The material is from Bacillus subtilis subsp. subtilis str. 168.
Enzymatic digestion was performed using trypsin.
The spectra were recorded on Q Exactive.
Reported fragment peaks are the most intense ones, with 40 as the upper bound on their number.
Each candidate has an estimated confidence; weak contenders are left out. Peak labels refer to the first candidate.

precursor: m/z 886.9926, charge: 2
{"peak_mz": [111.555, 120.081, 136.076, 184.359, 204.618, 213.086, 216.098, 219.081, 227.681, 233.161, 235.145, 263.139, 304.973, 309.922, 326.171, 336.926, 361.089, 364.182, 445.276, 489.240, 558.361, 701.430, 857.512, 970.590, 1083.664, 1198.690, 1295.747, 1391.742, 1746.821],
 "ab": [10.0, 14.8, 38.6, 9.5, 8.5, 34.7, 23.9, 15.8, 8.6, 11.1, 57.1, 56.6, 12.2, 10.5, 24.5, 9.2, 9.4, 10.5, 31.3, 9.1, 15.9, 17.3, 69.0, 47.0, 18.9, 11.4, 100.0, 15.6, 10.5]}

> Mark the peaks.
- 1295.747: y13+
- 857.512: y9+
- 235.145: a2+
- 263.139: b2+
- 970.590: y10+
- 136.076: Imm-Y
- 213.086: int(PD)
- 445.276: y5+
- 326.171: int(PDI)
- 216.098: int(TN)
- 1083.664: y11+
- 701.430: y7+
- 558.361: y6+
- 1198.690: y12+
- 364.182: b3+

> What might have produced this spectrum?
1. VYTNPDIIGVE[Methyl]IGGALK - highly likely, 90%